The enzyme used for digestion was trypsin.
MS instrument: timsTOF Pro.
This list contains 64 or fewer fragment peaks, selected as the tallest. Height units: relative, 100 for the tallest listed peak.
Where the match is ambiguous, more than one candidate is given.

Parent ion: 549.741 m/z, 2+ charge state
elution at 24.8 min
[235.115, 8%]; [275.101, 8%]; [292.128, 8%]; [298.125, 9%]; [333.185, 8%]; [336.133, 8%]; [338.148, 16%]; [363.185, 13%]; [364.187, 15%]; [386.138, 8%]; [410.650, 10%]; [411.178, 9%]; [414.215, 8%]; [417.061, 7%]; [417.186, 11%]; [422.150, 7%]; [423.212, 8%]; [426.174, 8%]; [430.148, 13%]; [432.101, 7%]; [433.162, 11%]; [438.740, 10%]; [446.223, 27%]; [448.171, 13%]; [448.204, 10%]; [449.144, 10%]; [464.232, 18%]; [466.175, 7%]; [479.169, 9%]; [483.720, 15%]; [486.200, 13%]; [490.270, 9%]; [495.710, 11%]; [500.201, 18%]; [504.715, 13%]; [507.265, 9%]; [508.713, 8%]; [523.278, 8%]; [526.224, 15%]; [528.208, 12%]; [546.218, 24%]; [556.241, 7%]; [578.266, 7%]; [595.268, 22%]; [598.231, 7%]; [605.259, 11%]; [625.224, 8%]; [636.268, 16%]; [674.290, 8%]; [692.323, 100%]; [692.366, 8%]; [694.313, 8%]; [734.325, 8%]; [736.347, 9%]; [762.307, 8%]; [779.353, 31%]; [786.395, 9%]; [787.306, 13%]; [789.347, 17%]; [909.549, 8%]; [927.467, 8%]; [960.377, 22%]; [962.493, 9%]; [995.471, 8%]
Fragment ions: 363.185 y3 | 464.232 y4 | 595.268 y5 | 692.323 y6 | 779.353 y7 | 446.223 y4-H2O | 338.148 y6-NH3 2+ | 486.200 b5-H2O | 292.128 a3 | 546.218 internal PMTSE
First choice: GDFSPMTSEK (very high, 99%)
Mods: none
Calculated monoisotopic mass: 1097.4699 Da
Residues whose order the peaks leave open: G1-F3, S8-K10